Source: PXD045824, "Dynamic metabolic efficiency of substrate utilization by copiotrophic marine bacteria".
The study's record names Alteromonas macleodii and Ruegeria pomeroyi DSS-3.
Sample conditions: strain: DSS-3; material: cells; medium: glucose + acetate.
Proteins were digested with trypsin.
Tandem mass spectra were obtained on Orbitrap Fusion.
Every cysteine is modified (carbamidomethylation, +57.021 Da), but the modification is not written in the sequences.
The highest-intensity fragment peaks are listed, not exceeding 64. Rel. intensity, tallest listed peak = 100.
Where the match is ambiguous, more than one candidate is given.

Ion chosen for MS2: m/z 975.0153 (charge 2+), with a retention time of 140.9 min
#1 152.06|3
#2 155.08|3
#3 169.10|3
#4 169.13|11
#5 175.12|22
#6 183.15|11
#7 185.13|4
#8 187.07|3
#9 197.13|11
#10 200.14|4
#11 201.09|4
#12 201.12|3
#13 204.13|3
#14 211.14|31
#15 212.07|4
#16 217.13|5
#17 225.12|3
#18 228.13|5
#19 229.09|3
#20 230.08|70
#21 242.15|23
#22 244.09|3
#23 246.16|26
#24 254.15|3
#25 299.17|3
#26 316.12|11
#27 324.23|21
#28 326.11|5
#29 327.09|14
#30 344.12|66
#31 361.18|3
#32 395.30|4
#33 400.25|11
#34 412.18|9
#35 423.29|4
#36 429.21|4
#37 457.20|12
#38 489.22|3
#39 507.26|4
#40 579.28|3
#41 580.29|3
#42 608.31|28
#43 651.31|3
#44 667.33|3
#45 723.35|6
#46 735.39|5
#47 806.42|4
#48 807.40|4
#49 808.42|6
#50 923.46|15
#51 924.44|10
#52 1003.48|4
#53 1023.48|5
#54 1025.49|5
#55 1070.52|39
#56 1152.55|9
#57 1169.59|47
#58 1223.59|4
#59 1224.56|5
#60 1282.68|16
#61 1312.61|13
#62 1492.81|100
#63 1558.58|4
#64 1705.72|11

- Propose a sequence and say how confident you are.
  DNNLPLIVFSLDTAGGFR (0.90)

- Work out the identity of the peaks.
  y1 175.12; internal-LP-CO 183.15; internal-NL-CO 200.14; internal-SL 201.12; internal-LP 211.14; b2-H2O 212.07; internal-NL 228.13; internal-NN 229.09; b2 230.08; a3 316.12; internal-LPL 324.23; b3-H2O 326.11; b3-NH3 327.09; b3 344.12; internal-PLIV 423.29; b4 457.20; y5 507.26; y6 608.31; y7 723.35; y9 923.46; y10 1070.52; y11-NH3 1152.55; y11 1169.59; y12 1282.68; y14 1492.81